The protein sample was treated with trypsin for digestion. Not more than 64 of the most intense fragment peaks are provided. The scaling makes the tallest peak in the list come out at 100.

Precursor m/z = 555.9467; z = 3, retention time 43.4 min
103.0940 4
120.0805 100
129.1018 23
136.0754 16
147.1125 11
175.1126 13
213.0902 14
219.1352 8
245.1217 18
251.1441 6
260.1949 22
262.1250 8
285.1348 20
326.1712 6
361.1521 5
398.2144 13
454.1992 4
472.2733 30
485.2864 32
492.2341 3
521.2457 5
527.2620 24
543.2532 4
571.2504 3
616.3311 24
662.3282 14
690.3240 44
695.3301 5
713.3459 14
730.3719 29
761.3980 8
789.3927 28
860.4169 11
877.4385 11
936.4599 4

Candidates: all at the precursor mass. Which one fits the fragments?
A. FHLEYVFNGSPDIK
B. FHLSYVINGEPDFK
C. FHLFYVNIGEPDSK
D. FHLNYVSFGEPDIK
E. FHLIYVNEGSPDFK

Selected: A, FHLEYVFNGSPDIK.

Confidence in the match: secure
Fragment ions: 120.0805: immonium F, 690.3240: b5, 472.2733: y4, 730.3719: y7, 789.3927: b6, 527.2620: b4, 616.3311: y6, 129.1018: y1-H2O, 260.1949: y2, 285.1348: b2, 136.0754: immonium Y, 662.3282: a5, 713.3459: y7-NH3, 398.2144: b3, 860.4169: y8-NH3, 877.4385: y8, 147.1125: y1, 761.3980: a6, 326.1712: int(PDI), 936.4599: b7, 543.2532: int(HLEY)